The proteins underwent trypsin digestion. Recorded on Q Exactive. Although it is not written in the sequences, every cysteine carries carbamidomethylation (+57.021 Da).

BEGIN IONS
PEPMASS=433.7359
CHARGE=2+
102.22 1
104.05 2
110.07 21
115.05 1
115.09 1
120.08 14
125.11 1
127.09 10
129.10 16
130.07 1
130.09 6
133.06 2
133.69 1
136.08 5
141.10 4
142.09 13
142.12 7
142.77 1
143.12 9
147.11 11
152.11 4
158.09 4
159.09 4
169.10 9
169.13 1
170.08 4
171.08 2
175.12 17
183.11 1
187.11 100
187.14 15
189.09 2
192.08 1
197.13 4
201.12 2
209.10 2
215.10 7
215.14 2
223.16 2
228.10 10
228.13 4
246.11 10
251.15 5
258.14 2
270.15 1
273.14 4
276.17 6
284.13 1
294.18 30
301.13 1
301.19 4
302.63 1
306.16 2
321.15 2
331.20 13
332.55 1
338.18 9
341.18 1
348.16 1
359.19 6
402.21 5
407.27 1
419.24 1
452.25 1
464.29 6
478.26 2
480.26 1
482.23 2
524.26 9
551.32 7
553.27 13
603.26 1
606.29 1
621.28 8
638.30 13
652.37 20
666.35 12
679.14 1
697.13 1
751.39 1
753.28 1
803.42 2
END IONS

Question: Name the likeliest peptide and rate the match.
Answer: DVTSGIFK (99%)

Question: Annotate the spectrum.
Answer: 147.11 y1, 294.18 y2, 407.27 y3, 464.29 y4, 551.32 y5, 652.37 y6, 215.10 b2, 129.10 y1-H2O, 130.09 y1-NH3, 276.17 y2-H2O, 187.11 a2, 228.10 internal TSG-H2O, 246.11 internal TSG, 258.14 internal SGI, 359.19 internal TSGI, 120.08 F immonium

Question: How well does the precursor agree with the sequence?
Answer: The calculated m/z equals 433.7345; accordingly, the error equals +3.1 ppm.

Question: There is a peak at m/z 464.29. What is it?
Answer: m/z 464.29 is y4: the last 4 residues (GIFK), charge 1+.

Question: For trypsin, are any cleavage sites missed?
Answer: The peptide contains none.